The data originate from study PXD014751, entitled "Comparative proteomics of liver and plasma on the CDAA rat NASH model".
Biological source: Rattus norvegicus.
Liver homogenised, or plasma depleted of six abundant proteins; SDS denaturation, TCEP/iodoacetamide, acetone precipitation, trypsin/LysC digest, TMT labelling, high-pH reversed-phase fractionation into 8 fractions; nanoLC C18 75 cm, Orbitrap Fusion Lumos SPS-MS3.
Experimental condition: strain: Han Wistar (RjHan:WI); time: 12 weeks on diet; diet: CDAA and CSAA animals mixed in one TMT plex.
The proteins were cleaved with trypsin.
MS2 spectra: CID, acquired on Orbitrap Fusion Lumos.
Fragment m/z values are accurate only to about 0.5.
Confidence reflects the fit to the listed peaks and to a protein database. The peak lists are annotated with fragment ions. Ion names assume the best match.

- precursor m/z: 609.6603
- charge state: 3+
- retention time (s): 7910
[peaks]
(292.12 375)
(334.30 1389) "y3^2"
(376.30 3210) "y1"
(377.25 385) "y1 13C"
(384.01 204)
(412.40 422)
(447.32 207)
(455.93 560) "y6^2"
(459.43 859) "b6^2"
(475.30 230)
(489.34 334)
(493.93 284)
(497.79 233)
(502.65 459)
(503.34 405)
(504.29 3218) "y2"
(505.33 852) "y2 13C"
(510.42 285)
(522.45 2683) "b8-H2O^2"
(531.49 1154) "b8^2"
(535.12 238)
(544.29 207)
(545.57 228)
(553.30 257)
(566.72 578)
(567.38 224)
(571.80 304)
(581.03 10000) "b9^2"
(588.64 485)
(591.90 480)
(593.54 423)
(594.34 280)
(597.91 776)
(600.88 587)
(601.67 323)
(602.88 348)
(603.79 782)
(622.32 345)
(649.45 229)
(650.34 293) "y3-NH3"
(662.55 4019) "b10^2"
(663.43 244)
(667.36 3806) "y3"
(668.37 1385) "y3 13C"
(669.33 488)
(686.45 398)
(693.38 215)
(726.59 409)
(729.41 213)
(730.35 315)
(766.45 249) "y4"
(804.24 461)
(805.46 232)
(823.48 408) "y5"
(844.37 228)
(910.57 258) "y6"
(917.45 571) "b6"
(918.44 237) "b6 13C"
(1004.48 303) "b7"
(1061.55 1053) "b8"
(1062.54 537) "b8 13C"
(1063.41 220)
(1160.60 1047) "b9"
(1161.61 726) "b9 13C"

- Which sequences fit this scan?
  (+229.16)-GVC(+57.02)EEISGVYQK(+229.16) (confidence 0.99)

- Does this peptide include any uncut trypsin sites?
  No missed sites.

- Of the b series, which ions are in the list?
  b6, b7, b8, b9 and b10.

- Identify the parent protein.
  Protein AMBP (Ambp, Q64240), residues 88 to 99.

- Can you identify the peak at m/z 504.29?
  Assignment for m/z 504.29: y2, i.e. the last 2 residues (QK), charge 1+.